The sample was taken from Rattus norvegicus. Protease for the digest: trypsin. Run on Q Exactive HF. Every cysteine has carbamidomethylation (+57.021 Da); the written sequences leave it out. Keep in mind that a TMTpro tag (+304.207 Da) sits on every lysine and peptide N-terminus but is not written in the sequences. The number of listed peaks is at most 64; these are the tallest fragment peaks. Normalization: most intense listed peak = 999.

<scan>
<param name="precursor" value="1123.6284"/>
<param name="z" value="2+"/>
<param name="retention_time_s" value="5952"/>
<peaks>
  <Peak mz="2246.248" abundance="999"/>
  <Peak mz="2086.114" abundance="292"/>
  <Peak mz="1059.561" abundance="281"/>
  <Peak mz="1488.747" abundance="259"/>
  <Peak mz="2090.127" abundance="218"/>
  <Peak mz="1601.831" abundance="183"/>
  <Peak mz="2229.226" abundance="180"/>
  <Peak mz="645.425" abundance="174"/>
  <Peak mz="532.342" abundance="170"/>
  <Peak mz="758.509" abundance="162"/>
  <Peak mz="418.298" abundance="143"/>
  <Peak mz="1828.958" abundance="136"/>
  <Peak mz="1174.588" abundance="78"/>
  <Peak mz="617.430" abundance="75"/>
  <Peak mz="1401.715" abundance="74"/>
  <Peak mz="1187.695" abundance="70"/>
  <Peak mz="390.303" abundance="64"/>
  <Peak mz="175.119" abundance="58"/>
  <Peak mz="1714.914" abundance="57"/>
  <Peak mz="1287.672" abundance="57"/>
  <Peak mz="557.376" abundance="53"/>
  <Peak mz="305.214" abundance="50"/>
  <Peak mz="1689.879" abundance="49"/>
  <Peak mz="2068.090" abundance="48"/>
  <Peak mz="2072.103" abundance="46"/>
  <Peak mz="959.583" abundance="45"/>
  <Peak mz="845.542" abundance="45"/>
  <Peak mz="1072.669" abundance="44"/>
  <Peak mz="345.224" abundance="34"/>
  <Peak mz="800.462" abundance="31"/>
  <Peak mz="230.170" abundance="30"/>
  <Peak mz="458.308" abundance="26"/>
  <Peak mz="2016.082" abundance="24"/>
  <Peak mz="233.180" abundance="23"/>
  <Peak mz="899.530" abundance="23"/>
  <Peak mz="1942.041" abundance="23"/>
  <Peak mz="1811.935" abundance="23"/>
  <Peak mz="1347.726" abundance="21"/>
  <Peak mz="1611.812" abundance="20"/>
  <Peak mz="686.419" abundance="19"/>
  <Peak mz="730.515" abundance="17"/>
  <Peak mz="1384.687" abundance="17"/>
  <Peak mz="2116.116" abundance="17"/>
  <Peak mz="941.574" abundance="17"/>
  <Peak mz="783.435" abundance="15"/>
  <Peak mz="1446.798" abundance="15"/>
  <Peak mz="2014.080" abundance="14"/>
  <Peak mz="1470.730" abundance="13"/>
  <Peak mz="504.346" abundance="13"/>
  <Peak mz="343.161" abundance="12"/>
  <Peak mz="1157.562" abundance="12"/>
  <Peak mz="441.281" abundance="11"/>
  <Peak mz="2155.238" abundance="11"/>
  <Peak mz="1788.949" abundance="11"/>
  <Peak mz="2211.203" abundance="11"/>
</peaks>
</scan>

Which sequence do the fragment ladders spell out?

The precursor's neutral mass is 2245.242 Da, given m/z 1123.6284 and charge 2+.

y-ion series, C-terminus onward, starting at 19.018 (water plus a proton):
y1 175.119: +156.101 = R
y3 345.224: +170.105 = a gap that fits A + V, or G + L/I (order open)
y4 458.308: +113.084 = L/I
y5 557.376: +99.068 = V
y6 686.419: +129.043 = E
y7 800.462: +114.043 = N
y8 899.530: +99.068 = V
y9 1059.561: +160.031 = C(+57.02)
y10 1174.588: +115.027 = D
y11 1287.672: +113.084 = L/I
y12 1401.715: +114.043 = N
y13 1488.747: +87.032 = S
y14 1601.831: +113.084 = L/I
y15 1714.914: +113.083 = L/I
y16 1828.958: +114.044 = N
Last y -> MH+ (whole peptide): 417.29 = L/I with the terminal +304.21

b fragments, read from the N-terminus, starting with one proton (1.007):
b1 418.298: +417.291 = L/I with the terminal +304.21
b2 532.342: +114.044 = N
b3 645.425: +113.083 = L/I
b4 758.509: +113.084 = L/I
b5 845.542: +87.033 = S
b6 959.583: +114.041 = N
b7 1072.669: +113.086 = L/I
b8 1187.695: +115.026 = D
b9 1347.726: +160.031 = C(+57.02)
b10 1446.798: +99.072 = V
b12 1689.879: +243.081 = a gap that fits D + Q, or E + N, or G + W (order open)
b13 1788.949: +99.070 = V

Together the steps give LNLLSNLDCVNEVL<170.105>R, with each open stretch written as its mass. Each L may be isoleucine.

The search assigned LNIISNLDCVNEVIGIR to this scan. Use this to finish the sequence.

GI weighs 170.106, for the gap of 170.105.
Total: 2245.242 Da calculated, 2245.242 Da from the precursor.

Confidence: firm
Peak identities: prec 2246.248; y9 1059.561; y13 1488.747; y14 1601.831; b3 645.425; b2 532.342; b4 758.509; b1 418.298; y16 1828.958; y10 1174.588; a3 617.430; y12 1401.715; b8 1187.695; a1 390.303; y1 175.119; y15 1714.914; y11 1287.672; y5 557.376; tag ion 305.214; b12 1689.879; b6 959.583; b5 845.542; b7 1072.669; y3 345.224; y7 800.462; y4 458.308; y8 899.530; b15-NH3 1942.041; y16-NH3 1811.935; b9 1347.726; y6 686.419; a4 730.515; y12-NH3 1384.687; b6-H2O 941.574; y7-NH3 783.435; b10 1446.798; y13-H2O 1470.730; a2 504.346; NLD internal 343.161; y10-NH3 1157.562; y4-NH3 441.281; b13 1788.949